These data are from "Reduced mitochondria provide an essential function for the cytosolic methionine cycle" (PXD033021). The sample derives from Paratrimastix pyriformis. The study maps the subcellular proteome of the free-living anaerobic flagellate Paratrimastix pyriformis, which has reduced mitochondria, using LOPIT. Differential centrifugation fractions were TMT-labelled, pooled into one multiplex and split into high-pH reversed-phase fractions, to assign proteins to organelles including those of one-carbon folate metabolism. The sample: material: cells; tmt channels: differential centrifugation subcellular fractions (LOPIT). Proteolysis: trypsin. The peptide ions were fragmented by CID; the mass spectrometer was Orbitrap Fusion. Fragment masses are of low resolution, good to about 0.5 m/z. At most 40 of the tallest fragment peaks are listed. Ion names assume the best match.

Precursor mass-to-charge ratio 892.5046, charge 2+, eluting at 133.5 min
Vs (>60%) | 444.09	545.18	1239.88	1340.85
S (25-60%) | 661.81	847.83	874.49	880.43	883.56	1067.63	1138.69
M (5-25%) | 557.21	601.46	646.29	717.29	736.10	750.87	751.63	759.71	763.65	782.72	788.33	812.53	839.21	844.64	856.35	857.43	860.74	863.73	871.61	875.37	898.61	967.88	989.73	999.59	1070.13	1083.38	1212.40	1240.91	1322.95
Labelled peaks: 444.09: y5+, 545.18: y6+ +T, 646.29: y7+ +T, 717.29: y8+ +A, 788.33: y9+ +A, 883.56: b6+, 1067.63: b8+ +LA, 1138.69: b9+ +A, 1239.88: b10+ +T, 1340.85: b11+ +T, 1240.91: b10+ isotope
Putative peptide: [+229.1629]-QLPLTTLAATTPEGAA 90%
Matched intensity: 52% | Bonds covered: 6 of 15 | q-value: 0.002 | Protein: U3 small nucleolar RNA-associated protein 13 (PAPYR_5919, A0ABQ8UGI1) | Location: 500-515 | Taxon: Paratrimastix pyriformis | Neutral mass: 1782.995 Da | Termini: one end was not made by the enzyme